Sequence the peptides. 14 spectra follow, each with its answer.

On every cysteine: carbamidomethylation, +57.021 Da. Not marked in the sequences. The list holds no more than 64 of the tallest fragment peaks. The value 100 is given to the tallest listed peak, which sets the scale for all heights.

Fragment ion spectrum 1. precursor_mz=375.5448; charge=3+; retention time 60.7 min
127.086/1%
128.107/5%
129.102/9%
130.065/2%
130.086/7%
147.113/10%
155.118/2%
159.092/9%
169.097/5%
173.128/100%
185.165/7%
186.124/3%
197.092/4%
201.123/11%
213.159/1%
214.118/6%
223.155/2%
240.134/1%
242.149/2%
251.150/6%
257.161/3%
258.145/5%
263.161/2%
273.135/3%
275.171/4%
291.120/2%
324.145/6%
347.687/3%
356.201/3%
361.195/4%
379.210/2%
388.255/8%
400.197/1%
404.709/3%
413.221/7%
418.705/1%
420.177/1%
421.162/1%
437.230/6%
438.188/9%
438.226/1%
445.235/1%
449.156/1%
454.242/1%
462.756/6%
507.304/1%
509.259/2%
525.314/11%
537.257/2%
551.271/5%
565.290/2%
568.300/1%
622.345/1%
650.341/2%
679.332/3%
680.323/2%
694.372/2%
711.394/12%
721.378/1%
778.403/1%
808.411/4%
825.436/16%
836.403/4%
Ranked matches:
1) SLVNWHLQK - high
PTMs: none
Monoisotopic mass: 1123.6138 Da
Intensity explained: 85%
Bonds covered: 7 of 8
Neutral mass: 1123.613 Da
Order not shown by the fragments: S1-L2
Marked peaks:
y1	147.113
y2	275.171
y3	388.255
y4	525.314
y4^2+	263.161
y5	711.394
y5^2+	356.201
y6	825.436
y6^2+	413.221
y7^2+	462.756
b2	201.123
y1-18	129.102
y1-17	130.086
y2-18	257.161
y2-17	258.145
y4-18	507.304
y5-17	694.372
y5-17^2+	347.687
y6-17	808.411
y6-17^2+	404.709
y7-17^2+	454.242
a2	173.128
LV-28 internal	185.165
VN-28 internal	186.124
LV internal	213.159
VN internal	214.118
HL-28 internal	223.155
LQ internal	242.149
HL internal	251.150
WH internal	324.145
HLQ internal	379.210
VNW internal	400.197
WHL internal	437.230
NWH internal	438.188
VNWH internal	537.257
NWHL internal	551.271
WHLQ internal	565.290
imm(W)	159.092

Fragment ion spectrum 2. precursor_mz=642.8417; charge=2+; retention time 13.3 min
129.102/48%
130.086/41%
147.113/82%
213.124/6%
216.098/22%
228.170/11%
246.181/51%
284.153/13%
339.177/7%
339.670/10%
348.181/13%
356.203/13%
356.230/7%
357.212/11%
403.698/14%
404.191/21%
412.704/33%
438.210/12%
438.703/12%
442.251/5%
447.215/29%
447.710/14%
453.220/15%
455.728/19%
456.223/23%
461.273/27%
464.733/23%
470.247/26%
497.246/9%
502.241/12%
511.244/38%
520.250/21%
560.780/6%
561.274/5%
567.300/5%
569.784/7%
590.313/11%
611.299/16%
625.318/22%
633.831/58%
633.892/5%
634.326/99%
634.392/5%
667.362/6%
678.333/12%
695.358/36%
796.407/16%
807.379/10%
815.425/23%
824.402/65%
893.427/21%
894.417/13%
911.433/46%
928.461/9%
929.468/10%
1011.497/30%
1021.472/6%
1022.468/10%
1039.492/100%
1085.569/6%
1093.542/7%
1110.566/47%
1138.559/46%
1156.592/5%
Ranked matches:
1) QARNPQESQVK - fairly high
PTMs: none
Monoisotopic mass: 1283.6582 Da
Intensity explained: 88%
Bonds covered: 9 of 10
Neutral mass: 1283.669 Da
Order not shown by the fragments: Q1-A2
Marked peaks:
y1	147.113
y2	246.181
y4	461.273
y5	590.313
y7	815.425
y8	929.468
y9	1085.569
b3	356.203
b4	470.247
b5	567.300
b5^2+	284.153
b6	695.358
b6^2+	348.181
b7	824.402
b7^2+	412.704
b8	911.433
b8^2+	456.223
b9	1039.492
b9^2+	520.250
b10	1138.559
b10^2+	569.784
y1-18	129.102
y1-17	130.086
y2-18	228.170
y3-18	356.230
y3-17	357.212
b3-17	339.177
b4-17	453.220
b6-17	678.333
b6-17^2+	339.670
b7-17	807.379
b7-18^2+	403.698
b7-17^2+	404.191
b8-18	893.427
b8-18^2+	447.215
b8-17^2+	447.710
b9-18	1021.472
b9-17	1022.468
b9-18^2+	511.244
b10-18^2+	560.780
b10-17^2+	561.274
a4	442.251
a6	667.362
a7	796.407
a9	1011.497
a10	1110.566
precursor-18^2+	633.831
precursor-17^2+	634.326
SQ internal	216.098

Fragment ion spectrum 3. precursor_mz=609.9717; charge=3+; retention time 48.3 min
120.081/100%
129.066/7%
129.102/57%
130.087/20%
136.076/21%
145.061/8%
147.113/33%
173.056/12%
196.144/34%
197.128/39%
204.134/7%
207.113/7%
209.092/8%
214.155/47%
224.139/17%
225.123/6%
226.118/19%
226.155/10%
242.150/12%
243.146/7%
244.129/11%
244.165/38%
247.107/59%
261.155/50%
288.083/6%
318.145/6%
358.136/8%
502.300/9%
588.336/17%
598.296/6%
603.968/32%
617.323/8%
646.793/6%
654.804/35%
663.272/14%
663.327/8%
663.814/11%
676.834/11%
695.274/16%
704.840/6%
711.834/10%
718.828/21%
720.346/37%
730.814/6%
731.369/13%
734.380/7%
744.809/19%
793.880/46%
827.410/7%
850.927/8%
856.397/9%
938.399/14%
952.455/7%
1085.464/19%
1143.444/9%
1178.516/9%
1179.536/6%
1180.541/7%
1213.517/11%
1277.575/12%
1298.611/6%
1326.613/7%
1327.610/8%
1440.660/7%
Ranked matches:
1) QLFSSRSYQNDQINK - high
PTMs: none
Monoisotopic mass: 1826.8911 Da
Intensity explained: 58%
Bonds covered: 8 of 14
Neutral mass: 1826.893 Da
Order not shown by the fragments: Q1-L2, S5-Q9, Q12-I13
Marked peaks:
y1	147.113
y2	261.155
y4	502.300
y5	617.323
y6	731.369
y11^2+	676.834
y12^2+	720.346
y13^2+	793.880
b2	242.150
b11	1326.613
b11^2+	663.814
y1-18	129.102
y1-17	130.087
y2-18	243.146
y2-17	244.129
y12-17^2+	711.834
b2-18	224.139
b2-17	225.123
b8-17	952.455
b11-18^2+	654.804
b12-18^2+	718.828
a2	214.155
a11	1298.611
precursor-18^3+	603.968
QND internal	358.136
imm(F)	120.081
imm(Y)	136.076
b11 13C	1327.610

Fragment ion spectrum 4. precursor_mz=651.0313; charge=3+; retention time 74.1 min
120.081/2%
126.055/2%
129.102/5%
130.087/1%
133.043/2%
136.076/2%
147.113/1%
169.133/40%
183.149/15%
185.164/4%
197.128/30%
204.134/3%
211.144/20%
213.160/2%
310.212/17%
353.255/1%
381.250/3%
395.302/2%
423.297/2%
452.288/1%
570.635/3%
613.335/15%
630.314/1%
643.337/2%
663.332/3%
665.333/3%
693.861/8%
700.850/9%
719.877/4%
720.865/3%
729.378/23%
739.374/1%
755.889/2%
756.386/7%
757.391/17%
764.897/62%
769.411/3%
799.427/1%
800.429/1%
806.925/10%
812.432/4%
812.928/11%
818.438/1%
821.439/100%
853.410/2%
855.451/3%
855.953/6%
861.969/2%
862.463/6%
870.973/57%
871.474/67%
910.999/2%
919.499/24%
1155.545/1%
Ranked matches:
1) LPVIAATIYRNTYRDGK - high
PTMs: none
Monoisotopic mass: 1950.0687 Da
Intensity explained: 88%
Bonds covered: 11 of 16
Neutral mass: 1950.072 Da
Order not shown by the fragments: I8-R10, T12-D15
Marked peaks:
y1	147.113
y2	204.134
y6	739.374
y7	853.410
y10^2+	643.337
y11^2+	693.861
y12^2+	729.378
y13^2+	764.897
y14^2+	821.439
y15^2+	870.973
y16^2+	919.499
y16^3+	613.335
b2	211.144
b3	310.212
b4	423.297
y1-18	129.102
y1-17	130.087
y9-17	1155.545
y12-17^2+	720.865
y13-18^2+	755.889
y13-17^2+	756.386
y14-18^2+	812.432
y14-17^2+	812.928
y15-18^2+	861.969
y15-17^2+	862.463
a2	183.149
a4	395.302
PV-28 internal	169.133
VI-28 internal	185.164
PV internal	197.128
VI internal	213.160
PVIA internal	381.250
PVIAA internal	452.288
imm(Y)	136.076
y15^2+ 13C	871.474

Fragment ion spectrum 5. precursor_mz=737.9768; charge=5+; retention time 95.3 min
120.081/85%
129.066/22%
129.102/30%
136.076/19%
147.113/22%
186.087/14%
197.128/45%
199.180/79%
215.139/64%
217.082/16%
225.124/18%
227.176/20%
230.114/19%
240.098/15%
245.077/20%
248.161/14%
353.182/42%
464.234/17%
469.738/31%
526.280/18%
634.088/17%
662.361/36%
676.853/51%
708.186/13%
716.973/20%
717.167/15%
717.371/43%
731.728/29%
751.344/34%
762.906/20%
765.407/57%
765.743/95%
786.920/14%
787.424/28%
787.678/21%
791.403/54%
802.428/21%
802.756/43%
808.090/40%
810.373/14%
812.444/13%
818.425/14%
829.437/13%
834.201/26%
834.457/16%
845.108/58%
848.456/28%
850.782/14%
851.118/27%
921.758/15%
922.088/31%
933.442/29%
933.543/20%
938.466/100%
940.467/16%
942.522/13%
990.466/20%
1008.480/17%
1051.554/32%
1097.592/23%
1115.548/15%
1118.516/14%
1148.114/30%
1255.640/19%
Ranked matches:
1) ELQIHNTDGQQQTTILREDLPGFIFESNRGTK - fairly high
PTMs: none
Monoisotopic mass: 3684.8496 Da
Intensity explained: 63%
Bonds covered: 13 of 31
Neutral mass: 3684.848 Da
Order not shown by the fragments: E1-G9, T14-L20, G22-F23, S27-G30
Marked peaks:
y1	147.113
y2	248.161
y6	662.361
y7	791.403
y8	938.466
y8^2+	469.738
y9	1051.554
y9^2+	526.280
y11	1255.640
y12^2+	676.853
y19^3+	731.728
y20^3+	765.407
y21^3+	808.090
y22^3+	850.782
b9	1008.480
y1-18	129.102
b2-18	225.124
b3-18	353.182
b6-18	717.371
b7-18	818.425
b8-18	933.442
b9-18	990.466
b10-18	1118.516
a2	215.139
GQ internal	186.087
IL-28 internal	199.180
TD internal	217.082
IL internal	227.176
QT internal	230.114
ED internal	245.077
imm(F)	120.081
y20^3+ 13C	765.743
y22^3+ 13C	851.118

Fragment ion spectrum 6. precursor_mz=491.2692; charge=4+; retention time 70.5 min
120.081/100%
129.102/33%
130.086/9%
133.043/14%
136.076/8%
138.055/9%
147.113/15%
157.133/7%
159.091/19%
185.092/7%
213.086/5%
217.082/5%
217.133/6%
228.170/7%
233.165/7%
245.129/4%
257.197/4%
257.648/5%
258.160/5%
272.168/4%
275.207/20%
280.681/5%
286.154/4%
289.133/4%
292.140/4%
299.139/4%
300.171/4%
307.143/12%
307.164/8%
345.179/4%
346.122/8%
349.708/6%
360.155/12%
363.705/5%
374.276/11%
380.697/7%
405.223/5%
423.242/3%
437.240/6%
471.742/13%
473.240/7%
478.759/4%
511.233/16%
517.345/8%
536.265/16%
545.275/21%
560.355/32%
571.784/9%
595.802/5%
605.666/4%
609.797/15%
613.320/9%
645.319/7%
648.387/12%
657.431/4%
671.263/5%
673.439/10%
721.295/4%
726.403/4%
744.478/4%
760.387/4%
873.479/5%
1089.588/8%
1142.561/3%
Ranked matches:
1) FPGHIHAITDEAIWVKK - high
PTMs: none
Monoisotopic mass: 1961.0523 Da
Intensity explained: 65%
Bonds covered: 12 of 16
Neutral mass: 1961.048 Da
Order not shown by the fragments: G3-H6, T9-D10
Marked peaks:
y1	147.113
y2	275.207
y3	374.276
y4	560.355
y4^2+	280.681
y5	673.439
y6	744.478
y9	1089.588
y16^3+	605.666
b2	245.129
b6^2+	345.179
b7	760.387
b7^2+	380.697
b8	873.479
b8^2+	437.240
b10^2+	545.275
b11^2+	609.797
b12^2+	645.319
y1-18	129.102
y1-17	130.086
y2-18	257.197
y4-17^2+	272.168
b9-18^2+	478.759
a2	217.133
TD internal	217.082
VK internal	228.170
WV-28 internal	258.160
WV internal	286.154
PGH internal	292.140
IW internal	300.171
TDE internal	346.122
PGHI internal	405.223
PGHIHA internal	613.320
imm(F)	120.081
imm(W)	159.091

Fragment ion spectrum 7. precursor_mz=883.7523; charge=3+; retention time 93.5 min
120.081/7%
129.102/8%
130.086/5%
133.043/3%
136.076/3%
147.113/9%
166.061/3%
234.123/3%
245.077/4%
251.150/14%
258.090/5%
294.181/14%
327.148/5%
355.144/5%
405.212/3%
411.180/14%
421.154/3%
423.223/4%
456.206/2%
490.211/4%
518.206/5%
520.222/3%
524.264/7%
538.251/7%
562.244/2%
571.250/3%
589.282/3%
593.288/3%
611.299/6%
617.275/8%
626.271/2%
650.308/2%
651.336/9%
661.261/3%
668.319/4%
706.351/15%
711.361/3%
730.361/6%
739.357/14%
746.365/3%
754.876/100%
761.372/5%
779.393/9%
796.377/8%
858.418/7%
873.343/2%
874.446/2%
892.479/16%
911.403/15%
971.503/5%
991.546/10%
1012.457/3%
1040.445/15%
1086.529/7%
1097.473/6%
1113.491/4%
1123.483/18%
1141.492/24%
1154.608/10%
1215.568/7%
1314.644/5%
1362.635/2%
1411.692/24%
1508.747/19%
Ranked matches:
1) LHCLSGAGDETPPCYVLQIDEFK - high
PTMs: only the fixed ones
Monoisotopic mass: 2648.2251 Da
Intensity explained: 87%
Bonds covered: 21 of 22
Neutral mass: 2648.235 Da
Order not shown by the fragments: L1-H2
Marked peaks:
y1	147.113
y2	294.181
y3	423.223
y4	538.251
y5	651.336
y6	779.393
y7	892.479
y8	991.546
y9	1154.608
y10	1314.644
y11	1411.692
y11^2+	706.351
y12	1508.747
y12^2+	754.876
b2	251.150
b3	411.180
b4	524.264
b5	611.299
b6	668.319
b7	739.357
b8	796.377
b9	911.403
b9^2+	456.206
b10	1040.445
b11	1141.492
b11^2+	571.250
y1-18	129.102
y1-17	130.086
y3-18	405.212
y12-17^2+	746.365
b5-18	593.288
b6-18	650.308
b11-18	1123.483
b11-18^2+	562.244
a7	711.361
a10	1012.457
DE internal	245.077
PC internal	258.090
PPC internal	355.144
PCY internal	421.154
PPCY internal	518.206
PCYV internal	520.222
PPCYV internal	617.275
PPCYVL internal	730.361
imm(F)	120.081
imm(C(cam))	133.043
imm(Y)	136.076

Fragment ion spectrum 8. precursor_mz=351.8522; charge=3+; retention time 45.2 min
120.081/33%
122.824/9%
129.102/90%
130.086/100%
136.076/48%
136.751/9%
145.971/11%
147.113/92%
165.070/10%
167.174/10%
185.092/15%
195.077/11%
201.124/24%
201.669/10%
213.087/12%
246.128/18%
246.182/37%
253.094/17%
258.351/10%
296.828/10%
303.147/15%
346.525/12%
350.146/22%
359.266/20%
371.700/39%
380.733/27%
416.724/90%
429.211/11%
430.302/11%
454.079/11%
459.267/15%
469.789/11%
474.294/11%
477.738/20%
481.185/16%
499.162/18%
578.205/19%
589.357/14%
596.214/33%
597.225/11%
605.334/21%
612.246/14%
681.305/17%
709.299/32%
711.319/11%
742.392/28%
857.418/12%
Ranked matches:
1) VPDHMDLVK - high
PTMs: none
Monoisotopic mass: 1052.5325 Da
Intensity explained: 53%
Bonds covered: 8 of 8
Neutral mass: 1052.535 Da
Order not shown by the fragments: none
Marked peaks:
y1	147.113
y2	246.182
y3	359.266
y4	474.294
y5	605.334
y6	742.392
y6^2+	371.700
y7	857.418
y7^2+	429.211
y8^2+	477.738
y1-18	129.102
y1-17	130.086
PDH internal	350.146
PDHM internal	481.185
DHMD internal	499.162
PDHMD internal	596.214
PDHMDL internal	709.299

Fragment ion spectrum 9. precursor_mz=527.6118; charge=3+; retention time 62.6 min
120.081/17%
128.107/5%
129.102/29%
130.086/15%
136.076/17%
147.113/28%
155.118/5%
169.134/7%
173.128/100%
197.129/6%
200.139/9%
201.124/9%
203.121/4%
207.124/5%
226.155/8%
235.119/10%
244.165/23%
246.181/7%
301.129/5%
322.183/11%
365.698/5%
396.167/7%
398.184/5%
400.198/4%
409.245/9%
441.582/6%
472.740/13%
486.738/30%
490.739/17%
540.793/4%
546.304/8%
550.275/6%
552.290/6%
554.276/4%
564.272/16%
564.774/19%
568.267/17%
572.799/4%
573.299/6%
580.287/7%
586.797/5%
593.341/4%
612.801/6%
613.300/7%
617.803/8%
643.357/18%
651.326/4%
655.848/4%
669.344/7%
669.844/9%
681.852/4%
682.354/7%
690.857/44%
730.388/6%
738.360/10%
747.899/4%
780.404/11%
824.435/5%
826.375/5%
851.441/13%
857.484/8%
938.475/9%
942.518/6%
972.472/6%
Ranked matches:
1) SIFRFEASPHYVK - high
PTMs: none
Monoisotopic mass: 1579.8147 Da
Intensity explained: 56%
Bonds covered: 8 of 12
Neutral mass: 1579.814 Da
Order not shown by the fragments: S1-I2, F3-E6
Marked peaks:
y1	147.113
y2	246.181
y3	409.245
y4	546.304
y5	643.357
y5^2+	322.183
y6	730.388
y6^2+	365.698
y11^2+	690.857
b2	201.124
b6	780.404
b7	851.441
b8	938.475
b10^2+	586.797
y1-18	129.102
y1-17	130.086
y11-18^2+	681.852
a2	173.128
PH-28 internal	207.124
PH internal	235.119
HY internal	301.129
PHY internal	398.184
HYV internal	400.198
FRFE internal	580.287
imm(F)	120.081
imm(Y)	136.076

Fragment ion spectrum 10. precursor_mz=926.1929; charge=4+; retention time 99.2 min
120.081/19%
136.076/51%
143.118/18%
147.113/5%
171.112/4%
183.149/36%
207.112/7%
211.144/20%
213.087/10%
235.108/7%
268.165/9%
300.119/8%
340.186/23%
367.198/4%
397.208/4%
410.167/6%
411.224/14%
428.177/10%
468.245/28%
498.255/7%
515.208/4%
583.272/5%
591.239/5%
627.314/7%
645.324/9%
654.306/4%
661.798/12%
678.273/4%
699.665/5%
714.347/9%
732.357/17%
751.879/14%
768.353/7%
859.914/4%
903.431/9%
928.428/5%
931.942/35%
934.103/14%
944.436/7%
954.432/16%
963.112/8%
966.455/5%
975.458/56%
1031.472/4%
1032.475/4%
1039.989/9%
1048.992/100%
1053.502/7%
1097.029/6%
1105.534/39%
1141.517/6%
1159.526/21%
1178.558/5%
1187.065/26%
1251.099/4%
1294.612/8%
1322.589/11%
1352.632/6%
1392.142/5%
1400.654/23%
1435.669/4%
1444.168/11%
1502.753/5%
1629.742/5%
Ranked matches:
1) GIPIEASFSPDSQYIFSGSTDGRVHVWNADTGYK - high
PTMs: none
Monoisotopic mass: 3700.7434 Da
Intensity explained: 84%
Bonds covered: 22 of 33
Neutral mass: 3700.742 Da
Order not shown by the fragments: G1-I2, I4-F8, P10-D11, T20-D21, G22-H25, G32-Y33
Marked peaks:
y1	147.113
y3	367.198
y4	468.245
y5	583.272
y6	654.306
y7	768.353
y8	954.432
y9	1053.502
y13	1502.753
y13^2+	751.879
y15^2+	859.914
y16^2+	903.431
y17^2+	931.942
y18^2+	975.458
y19^2+	1048.992
y19^3+	699.665
y20^2+	1105.534
y21^2+	1187.065
y22^2+	1251.099
y23^2+	1294.612
y25^2+	1400.654
y25^3+	934.103
y26^2+	1444.168
y26^3+	963.112
b2	171.112
b3	268.165
y18-18^2+	966.455
y19-18^2+	1039.989
y20-17^2+	1097.029
y21-17^2+	1178.558
y25-17^2+	1392.142
a2	143.118
IP-28 internal	183.149
SF-28 internal	207.112
IP internal	211.144
PD internal	213.087
SF internal	235.108
SPD internal	300.119
PIE internal	340.186
PIEA internal	411.224
PDSQ internal	428.177
PIEAS internal	498.255
PDSQY internal	591.239
PIEASF internal	645.324
imm(F)	120.081
imm(Y)	136.076

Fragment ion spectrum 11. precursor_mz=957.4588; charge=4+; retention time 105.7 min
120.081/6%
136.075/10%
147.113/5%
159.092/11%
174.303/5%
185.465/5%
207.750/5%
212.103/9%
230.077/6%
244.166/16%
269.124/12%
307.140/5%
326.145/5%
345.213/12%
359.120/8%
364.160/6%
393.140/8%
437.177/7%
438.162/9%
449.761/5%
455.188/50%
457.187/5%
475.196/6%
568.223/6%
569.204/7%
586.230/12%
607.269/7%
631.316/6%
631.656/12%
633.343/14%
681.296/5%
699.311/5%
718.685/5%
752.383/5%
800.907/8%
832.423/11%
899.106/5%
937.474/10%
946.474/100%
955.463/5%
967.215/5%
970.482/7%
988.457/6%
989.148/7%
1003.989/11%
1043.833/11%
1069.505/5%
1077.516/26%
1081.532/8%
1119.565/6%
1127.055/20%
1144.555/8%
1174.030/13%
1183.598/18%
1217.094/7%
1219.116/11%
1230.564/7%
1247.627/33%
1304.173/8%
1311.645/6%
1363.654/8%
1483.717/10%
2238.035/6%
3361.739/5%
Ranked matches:
1) [Acetyl]-SGPNGMLYGGDEIGALVFDPGHHSLRVGYAQEDTPK - fairly high
PTMs: acetylation on the N-terminus
Monoisotopic mass: 3825.8057 Da
Intensity explained: 70%
Bonds covered: 16 of 35
Neutral mass: 3825.806 Da
Order not shown by the fragments: S1-G5, G9-E12, P20-H22, H23-D33
Marked peaks:
y1	147.113
y2	244.166
y3	345.213
y14^2+	800.907
y17^2+	946.474
y17^3+	631.316
y18^2+	1003.989
y19^2+	1077.516
y19^3+	718.685
y20^2+	1127.055
y21^2+	1183.598
y22^2+	1219.116
y23^2+	1247.627
y24^2+	1304.173
y28^3+	989.148
b5	455.188
b6	586.230
b7	699.311
y17-18^2+	937.474
b5-18	437.177
b5-17	438.162
b6-18	568.223
b6-17	569.204
b7-18	681.296
b23-17^2+	1174.030
PN internal	212.103
GGD internal	230.077
GPN internal	269.124
GPNG internal	326.145
GGDE internal	359.120
YGGD internal	393.140
imm(F)	120.081
imm(Y)	136.075
y17^3+ 13C	631.656

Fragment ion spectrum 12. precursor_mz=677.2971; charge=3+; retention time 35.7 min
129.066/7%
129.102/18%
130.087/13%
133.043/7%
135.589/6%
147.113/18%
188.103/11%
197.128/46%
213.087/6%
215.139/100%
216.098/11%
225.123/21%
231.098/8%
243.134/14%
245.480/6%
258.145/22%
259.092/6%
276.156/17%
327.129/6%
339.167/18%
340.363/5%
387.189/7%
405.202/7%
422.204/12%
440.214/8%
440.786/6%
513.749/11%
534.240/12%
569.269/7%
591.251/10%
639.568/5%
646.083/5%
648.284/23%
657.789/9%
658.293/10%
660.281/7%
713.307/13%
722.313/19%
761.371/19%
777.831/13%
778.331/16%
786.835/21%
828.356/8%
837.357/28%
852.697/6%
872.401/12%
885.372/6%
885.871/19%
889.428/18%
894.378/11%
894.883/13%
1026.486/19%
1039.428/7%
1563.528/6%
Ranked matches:
1) ELNTEECQHQINEEEK - high
PTMs: only the fixed ones
Monoisotopic mass: 2028.8695 Da
Intensity explained: 81%
Bonds covered: 13 of 15
Neutral mass: 2028.869 Da
Order not shown by the fragments: E1-L2, C7-Q8
Marked peaks:
y1	147.113
y2	276.156
y3	405.202
y4	534.240
y5	648.284
y6	761.371
y7	889.428
y8	1026.486
y8^2+	513.749
y10^2+	657.789
y11^2+	722.313
y12^2+	786.835
y13^2+	837.357
y14^2+	894.378
b2	243.134
y1-18	129.102
y1-17	130.087
y2-18	258.145
y3-18	387.189
y7-17	872.401
y9-17^2+	569.269
y11-18^2+	713.307
y12-18^2+	777.831
y13-18^2+	828.356
y14-18^2+	885.372
y14-17^2+	885.871
b2-18	225.123
b3-18	339.167
b4-18	440.214
a2	215.139
NT-28 internal	188.103
TE-18 internal	213.087
NT internal	216.098
TE internal	231.098
EE internal	259.092
imm(C(cam))	133.043
y10^2+ 13C	658.293
y12-18^2+ 13C	778.331
y14^2+ 13C	894.883

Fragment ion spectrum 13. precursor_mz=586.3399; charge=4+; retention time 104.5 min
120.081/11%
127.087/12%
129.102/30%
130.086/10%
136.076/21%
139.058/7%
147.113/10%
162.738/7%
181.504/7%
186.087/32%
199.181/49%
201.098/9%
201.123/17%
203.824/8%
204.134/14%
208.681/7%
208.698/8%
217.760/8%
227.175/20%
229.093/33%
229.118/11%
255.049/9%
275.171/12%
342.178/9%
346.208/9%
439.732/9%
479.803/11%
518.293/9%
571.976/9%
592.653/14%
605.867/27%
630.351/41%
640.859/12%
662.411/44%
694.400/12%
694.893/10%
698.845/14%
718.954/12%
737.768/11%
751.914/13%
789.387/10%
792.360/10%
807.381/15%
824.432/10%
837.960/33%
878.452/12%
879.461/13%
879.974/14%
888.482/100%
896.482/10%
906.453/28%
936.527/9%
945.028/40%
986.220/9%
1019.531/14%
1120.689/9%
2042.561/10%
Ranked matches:
1) MFLRGDSVILVLRNPLATAAGK - fairly high
PTMs: none
Monoisotopic mass: 2341.3304 Da
Intensity explained: 28%
Bonds covered: 10 of 21
Neutral mass: 2341.330 Da
Order not shown by the fragments: F2-S7, V11-L16, A17-T18
Marked peaks:
y1	147.113
y2	204.134
y3	275.171
y4	346.208
y6	518.293
y12^2+	605.867
y13^2+	662.411
y14^2+	718.954
y21^3+	737.768
b7	807.381
b8	906.453
b9	1019.531
y1-18	129.102
y1-17	130.086
a8	878.452
imm(F)	120.081

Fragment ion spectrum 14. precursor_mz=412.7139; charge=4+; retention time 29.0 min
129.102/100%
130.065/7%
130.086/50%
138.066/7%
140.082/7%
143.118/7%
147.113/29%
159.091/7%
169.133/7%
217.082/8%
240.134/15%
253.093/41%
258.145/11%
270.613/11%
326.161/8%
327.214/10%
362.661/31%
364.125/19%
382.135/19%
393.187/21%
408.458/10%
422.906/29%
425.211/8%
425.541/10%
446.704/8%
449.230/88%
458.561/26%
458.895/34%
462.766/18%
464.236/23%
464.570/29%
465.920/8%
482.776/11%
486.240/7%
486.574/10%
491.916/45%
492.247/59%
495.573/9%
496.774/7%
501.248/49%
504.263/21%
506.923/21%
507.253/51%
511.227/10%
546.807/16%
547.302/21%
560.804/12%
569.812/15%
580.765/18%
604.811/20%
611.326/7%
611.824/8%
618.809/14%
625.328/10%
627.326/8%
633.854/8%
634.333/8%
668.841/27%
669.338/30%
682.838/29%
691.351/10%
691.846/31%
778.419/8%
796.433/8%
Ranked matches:
1) HDEWRPAERPVQK - high
PTMs: none
Monoisotopic mass: 1646.8277 Da
Intensity explained: 44%
Bonds covered: 10 of 12
Neutral mass: 1646.826 Da
Order not shown by the fragments: W4-R5, P6-A7
Marked peaks:
y1	147.113
y8^2+	462.766
y10^2+	633.854
y10^3+	422.906
y11^3+	465.920
y12^3+	504.263
b2	253.093
b3	382.135
b5^2+	362.661
b7^2+	446.704
b8^2+	511.227
b9^3+	393.187
b10^3+	425.541
b11^3+	458.561
b12^3+	501.248
y1-18	129.102
y1-17	130.086
y2-17	258.145
b3-18	364.125
b9-17^2+	580.765
precursor-17^4+	408.458
imm(W)	159.091
b11^3+ 13C	458.895

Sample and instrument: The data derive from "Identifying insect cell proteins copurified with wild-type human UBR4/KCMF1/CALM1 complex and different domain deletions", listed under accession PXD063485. The sample material stems from Trichoplusia ni. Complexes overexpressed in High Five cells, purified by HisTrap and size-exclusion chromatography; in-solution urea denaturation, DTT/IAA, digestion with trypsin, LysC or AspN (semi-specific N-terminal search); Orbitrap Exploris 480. Recorded for this sample: strain: High Five cells; material: purified recombinant human UBR4/KCMF1/CALM1 complex with copurified insect proteins; extract: HisTrap affinity and size-exclusion purification. Digestion of the proteins employed trypsin. The instrument was Orbitrap Exploris 480, and the fragmentation method was HCD.